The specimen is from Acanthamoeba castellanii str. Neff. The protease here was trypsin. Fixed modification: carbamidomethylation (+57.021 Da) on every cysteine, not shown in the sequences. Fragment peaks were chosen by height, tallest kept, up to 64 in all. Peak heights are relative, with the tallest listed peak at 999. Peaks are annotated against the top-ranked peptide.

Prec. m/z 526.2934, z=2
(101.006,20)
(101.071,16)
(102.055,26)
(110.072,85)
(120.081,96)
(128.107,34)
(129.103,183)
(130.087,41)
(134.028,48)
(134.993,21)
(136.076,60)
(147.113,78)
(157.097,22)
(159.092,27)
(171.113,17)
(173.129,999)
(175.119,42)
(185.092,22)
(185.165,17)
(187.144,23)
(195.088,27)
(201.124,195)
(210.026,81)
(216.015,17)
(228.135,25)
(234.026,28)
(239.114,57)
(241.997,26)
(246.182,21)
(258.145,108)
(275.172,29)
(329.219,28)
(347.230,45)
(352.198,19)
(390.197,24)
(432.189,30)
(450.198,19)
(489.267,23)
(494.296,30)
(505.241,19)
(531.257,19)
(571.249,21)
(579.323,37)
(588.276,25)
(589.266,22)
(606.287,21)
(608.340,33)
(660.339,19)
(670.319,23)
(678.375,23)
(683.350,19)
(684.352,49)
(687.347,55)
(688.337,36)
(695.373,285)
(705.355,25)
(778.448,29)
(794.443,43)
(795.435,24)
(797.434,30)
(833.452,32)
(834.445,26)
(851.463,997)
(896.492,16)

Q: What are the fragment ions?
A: 120.081 = immonium F | 129.103 = y1-H2O | 130.087 = y1-NH3 | 147.113 = y1 | 157.097 = internal GV | 171.113 = internal IG | 173.129 = a2 | 201.124 = b2 | 246.182 = y2 | 258.145 = b3 | 329.219 = y3-H2O | 347.230 = y3 | 450.198 = internal SNFT | 494.296 = y4 | 608.340 = y5 | 687.347 = b7-H2O | 688.337 = b7-NH3 | 695.373 = y6 | 705.355 = b7 | 794.443 = y7 | 833.452 = y8-H2O | 834.445 = y8-NH3 | 851.463 = y8

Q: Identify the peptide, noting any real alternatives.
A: SIGVSNFTVK (very strong, 99%)

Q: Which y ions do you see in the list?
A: y1, y2, y3, y4, y5, y6, y7 and y8.

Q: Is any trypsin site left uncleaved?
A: It has none.